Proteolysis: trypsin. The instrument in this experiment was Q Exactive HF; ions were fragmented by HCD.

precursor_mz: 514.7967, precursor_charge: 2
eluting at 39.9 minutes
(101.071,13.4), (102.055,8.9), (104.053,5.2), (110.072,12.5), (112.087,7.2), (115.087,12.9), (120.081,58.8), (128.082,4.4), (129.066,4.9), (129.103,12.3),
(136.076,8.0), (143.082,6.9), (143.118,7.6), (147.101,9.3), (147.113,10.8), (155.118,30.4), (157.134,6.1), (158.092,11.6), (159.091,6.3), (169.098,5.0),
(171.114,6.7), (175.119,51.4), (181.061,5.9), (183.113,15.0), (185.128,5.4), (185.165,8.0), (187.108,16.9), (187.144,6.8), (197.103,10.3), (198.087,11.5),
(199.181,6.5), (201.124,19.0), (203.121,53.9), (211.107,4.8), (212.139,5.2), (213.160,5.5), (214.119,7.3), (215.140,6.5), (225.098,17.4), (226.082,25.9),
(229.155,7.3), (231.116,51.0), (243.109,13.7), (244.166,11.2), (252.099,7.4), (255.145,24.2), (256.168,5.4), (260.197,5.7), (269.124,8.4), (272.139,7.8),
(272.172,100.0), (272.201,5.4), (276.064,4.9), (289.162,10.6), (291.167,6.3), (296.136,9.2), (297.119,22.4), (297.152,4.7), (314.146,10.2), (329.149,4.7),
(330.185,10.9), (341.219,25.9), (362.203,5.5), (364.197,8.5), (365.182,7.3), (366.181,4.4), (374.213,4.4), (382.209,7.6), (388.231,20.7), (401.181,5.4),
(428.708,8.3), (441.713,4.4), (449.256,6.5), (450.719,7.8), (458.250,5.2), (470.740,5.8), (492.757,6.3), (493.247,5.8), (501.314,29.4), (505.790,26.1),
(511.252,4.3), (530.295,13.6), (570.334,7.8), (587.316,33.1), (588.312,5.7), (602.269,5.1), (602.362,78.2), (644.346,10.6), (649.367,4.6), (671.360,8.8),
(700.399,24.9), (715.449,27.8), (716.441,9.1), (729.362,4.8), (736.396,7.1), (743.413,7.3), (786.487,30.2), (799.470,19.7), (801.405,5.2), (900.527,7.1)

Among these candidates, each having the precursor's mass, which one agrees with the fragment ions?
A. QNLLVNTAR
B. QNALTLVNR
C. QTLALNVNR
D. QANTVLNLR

Select B (QNALTLVNR).

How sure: 99%
Annotation:
mz,ion
101.071,a1
112.087,R-NH3 immonium
158.092,y1-NH3
175.119,y1
225.098,b2-H2O
226.082,b2-NH3
243.109,b2
289.162,y2
296.136,b3-H2O
297.119,b3-NH3
314.146,b3
388.231,y3
501.314,y4
505.790,prec-H2O 2+
511.252,b5-NH3
602.362,y5
715.449,y6
786.487,y7
900.527,y8